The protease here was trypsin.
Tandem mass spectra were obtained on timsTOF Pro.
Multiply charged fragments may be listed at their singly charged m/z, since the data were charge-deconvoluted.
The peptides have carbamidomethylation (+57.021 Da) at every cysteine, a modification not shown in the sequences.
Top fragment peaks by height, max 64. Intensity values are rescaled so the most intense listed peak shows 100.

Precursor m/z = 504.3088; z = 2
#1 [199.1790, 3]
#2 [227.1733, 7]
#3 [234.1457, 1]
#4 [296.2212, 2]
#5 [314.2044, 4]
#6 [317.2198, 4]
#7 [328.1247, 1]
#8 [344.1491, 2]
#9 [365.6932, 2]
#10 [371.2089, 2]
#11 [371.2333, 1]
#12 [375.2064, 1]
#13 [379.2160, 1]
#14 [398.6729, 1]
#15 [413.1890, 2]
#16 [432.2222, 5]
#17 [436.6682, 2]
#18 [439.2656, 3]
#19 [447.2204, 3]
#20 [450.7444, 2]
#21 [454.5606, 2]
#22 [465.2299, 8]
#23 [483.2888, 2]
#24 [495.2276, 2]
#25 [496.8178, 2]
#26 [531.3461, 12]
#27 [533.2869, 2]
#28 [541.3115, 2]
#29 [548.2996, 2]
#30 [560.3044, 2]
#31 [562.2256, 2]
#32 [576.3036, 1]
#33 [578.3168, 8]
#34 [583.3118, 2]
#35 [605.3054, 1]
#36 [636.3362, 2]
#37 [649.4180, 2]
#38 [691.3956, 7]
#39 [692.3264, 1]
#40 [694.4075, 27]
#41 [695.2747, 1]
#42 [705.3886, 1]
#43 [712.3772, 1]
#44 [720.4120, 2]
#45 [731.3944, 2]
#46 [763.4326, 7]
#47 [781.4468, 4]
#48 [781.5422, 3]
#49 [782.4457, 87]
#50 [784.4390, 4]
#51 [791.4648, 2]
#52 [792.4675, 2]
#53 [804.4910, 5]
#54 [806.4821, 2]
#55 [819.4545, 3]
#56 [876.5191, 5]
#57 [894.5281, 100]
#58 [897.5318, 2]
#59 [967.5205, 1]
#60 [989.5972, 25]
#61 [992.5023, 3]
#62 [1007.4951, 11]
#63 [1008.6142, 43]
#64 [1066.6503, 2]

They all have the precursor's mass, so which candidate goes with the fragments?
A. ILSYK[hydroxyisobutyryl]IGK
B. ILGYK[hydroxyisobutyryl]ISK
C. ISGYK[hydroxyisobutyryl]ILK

It's A: ILSYK[hydroxyisobutyryl]IGK. Matched b and y ions by option: 9 for A, 4 for B and 1 for C.

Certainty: 0.90
Matched peaks: y7 894.5281 | y5 694.4075 | y4 531.3461 | internal SYK[hydroxyisobutyryl] 465.2299 | internal LSYK[hydroxyisobutyryl] 578.3168 | b5 691.3956 | y6-H2O 763.4326 | b2 227.1733 | y7-H2O 876.5191 | b6 804.4910 | b3 314.2044 | y3 317.2198 | y6 781.4468 | internal SYK[hydroxyisobutyryl]-H2O 447.2204 | a2 199.1790 | internal YK[hydroxyisobutyryl]IG 548.2996